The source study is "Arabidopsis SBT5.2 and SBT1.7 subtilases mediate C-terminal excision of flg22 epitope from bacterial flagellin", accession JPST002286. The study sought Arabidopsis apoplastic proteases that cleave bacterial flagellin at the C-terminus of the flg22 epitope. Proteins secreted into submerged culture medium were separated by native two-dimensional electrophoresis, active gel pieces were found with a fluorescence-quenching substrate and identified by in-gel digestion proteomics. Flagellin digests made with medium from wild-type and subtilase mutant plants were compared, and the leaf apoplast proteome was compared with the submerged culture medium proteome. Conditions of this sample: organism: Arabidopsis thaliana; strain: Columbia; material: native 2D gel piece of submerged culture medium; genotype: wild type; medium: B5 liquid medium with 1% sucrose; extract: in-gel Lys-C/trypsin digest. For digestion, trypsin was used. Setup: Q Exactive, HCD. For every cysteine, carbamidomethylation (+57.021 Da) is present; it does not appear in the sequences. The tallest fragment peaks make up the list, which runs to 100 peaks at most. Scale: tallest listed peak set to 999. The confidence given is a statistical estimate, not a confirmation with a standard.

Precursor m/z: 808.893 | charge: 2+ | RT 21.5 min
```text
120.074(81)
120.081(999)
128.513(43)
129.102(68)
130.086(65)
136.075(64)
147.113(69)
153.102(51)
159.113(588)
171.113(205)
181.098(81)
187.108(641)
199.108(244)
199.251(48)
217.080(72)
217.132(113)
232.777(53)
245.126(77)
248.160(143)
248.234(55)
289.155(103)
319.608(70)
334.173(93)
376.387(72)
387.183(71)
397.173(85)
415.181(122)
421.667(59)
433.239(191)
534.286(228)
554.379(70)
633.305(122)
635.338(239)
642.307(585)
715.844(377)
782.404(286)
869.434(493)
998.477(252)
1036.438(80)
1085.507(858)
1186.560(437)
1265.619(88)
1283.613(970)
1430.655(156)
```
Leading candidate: SVFPTSESFTTGQTK
Estimated probability: 99%
Also possible: nothing close
Chemical formula: C71H109N17O26
Theoretical neutral mass: 1615.7730 Da
Matched intensity: 87%
Bond coverage: 12 of 14
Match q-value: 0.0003
Precursor neutral mass: 1615.771 Da
Order taken from the database: S1-V2, G12-Q13
Matched peaks: imm F at 120.081 | y1-H2O+ at 129.102 | y1-NH3+ at 130.086 | y1+ at 147.113 | a2+ at 159.113 | internal PT-CO at 171.113 | internal PT-H2O at 181.098 | b2+ at 187.108 | internal PT at 199.108 | internal SE at 217.080 | internal FP-CO at 217.132 | internal FP at 245.126 | y2+ at 248.160 | b3+ at 334.173 | internal PTSE at 415.181 | y4+ at 433.239 | y5+ at 534.286 | y12-H2O++ at 633.305 | y6+ at 635.338 | y12++ at 642.307 | y13++ at 715.844 | y7+ at 782.404 | y8+ at 869.434 | y9+ at 998.477 | y10+ at 1085.507 | y11+ at 1186.560 | y12+ at 1283.613